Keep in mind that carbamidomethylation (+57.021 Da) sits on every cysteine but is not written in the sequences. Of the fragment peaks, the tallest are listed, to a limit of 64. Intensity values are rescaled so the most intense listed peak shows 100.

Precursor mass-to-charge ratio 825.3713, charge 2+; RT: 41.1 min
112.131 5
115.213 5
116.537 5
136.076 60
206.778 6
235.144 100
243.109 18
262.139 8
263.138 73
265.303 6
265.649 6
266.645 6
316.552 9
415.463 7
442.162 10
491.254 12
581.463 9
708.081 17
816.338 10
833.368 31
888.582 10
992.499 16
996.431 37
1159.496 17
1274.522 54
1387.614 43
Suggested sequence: YVIDYYDGGEVNKD (0.90)
Modifications: none
Theoretical neutral mass: 1648.7257 Da
Error: +1.4 ppm
Matched intensity: 78%
Protein match: Holocytochrome c-type synthase (HCCS, P53701)
Observed mass: 1648.728 Da
Order not fixed by the main ion series: Y1-V2, D7-N12, K13-D14
Annotation: 136.076 (immonium Y), 235.144 (a2), 262.139 (y2), 263.138 (b2), 442.162 (int(DYY)), 491.254 (b4), 816.338 (y8-NH3), 833.368 (y8), 996.431 (y9), 1159.496 (y10), 1274.522 (y11), 1387.614 (y12)

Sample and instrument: Taxonomy: Homo sapiens. Fragmentation mode: HCD.